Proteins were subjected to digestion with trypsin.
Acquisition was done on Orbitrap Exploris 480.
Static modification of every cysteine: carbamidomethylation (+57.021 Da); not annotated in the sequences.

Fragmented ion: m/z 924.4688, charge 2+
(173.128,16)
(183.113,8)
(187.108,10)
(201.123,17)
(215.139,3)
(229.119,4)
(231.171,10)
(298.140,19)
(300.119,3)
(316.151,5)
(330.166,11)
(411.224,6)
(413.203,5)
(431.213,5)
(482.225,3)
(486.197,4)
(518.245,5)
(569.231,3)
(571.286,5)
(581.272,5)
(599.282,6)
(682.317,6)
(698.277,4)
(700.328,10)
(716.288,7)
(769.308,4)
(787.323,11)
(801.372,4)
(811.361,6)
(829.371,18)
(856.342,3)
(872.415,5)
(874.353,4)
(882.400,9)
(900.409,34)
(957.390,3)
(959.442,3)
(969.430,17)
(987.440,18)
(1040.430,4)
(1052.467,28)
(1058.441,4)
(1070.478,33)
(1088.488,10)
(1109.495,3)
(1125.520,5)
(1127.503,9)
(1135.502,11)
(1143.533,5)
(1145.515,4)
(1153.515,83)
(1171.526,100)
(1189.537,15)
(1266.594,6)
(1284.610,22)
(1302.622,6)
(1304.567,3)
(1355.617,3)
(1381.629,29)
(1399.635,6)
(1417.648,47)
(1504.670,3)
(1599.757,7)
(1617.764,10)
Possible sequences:
#1 LPDSWTEASTTLDVTVL	90%
#2 PLDSWTEASTTLDVTVL	5%
Mods: none
Intensity explained: 67%
Peptide ends: one end was not made by the enzyme
Residues whose order the peaks leave open: L1-S4, V14-T15, V16-L17
Fragment matches (best match):
(173.128,16) (internal-VT-CO)
(183.113,8) (internal-VT-H2O)
(187.108,10) (unassigned)
(201.123,17) (internal-VT)
(215.139,3) (internal-TL)
(229.119,4) (internal-LD)
(231.171,10) (y2)
(298.140,19) (internal-DVT-H2O)
(300.119,3) (internal-PDS)
(316.151,5) (internal-DVT)
(330.166,11) (internal-TLD)
(411.224,6) (unassigned)
(413.203,5) (b4)
(431.213,5) (internal-TTLD)
(482.225,3) (unassigned)
(486.197,4) (internal-PDSW)
(518.245,5) (unassigned)
(569.231,3) (unassigned)
(571.286,5) (a5)
(581.272,5) (b5-H2O)
(599.282,6) (b5)
(682.317,6) (b6-H2O)
(698.277,4) (unassigned)
(700.328,10) (b6)
(716.288,7) (internal-PDSWTE)
(769.308,4) (unassigned)
(787.323,11) (unassigned)
(801.372,4) (a7)
(811.361,6) (b7-H2O)
(829.371,18) (b7)
(856.342,3) (unassigned)
(872.415,5) (a8)
(874.353,4) (unassigned)
(882.400,9) (b8-H2O)
(900.409,34) (b8)
(957.390,3) (unassigned)
(959.442,3) (a9)
(969.430,17) (b9-H2O)
(987.440,18) (b9)
(1040.430,4) (unassigned)
(1052.467,28) (unassigned)
(1058.441,4) (unassigned)
(1070.478,33) (b10-H2O)
(1088.488,10) (b10)
(1109.495,3) (unassigned)
(1125.520,5) (unassigned)
(1127.503,9) (unassigned)
(1135.502,11) (unassigned)
(1143.533,5) (unassigned)
(1145.515,4) (unassigned)
(1153.515,83) (unassigned)
(1171.526,100) (b11-H2O)
(1189.537,15) (b11)
(1266.594,6) (unassigned)
(1284.610,22) (b12-H2O)
(1302.622,6) (b12)
(1304.567,3) (unassigned)
(1355.617,3) (unassigned)
(1381.629,29) (unassigned)
(1399.635,6) (b13-H2O)
(1417.648,47) (b13)
(1504.670,3) (unassigned)
(1599.757,7) (b15-H2O)
(1617.764,10) (b15)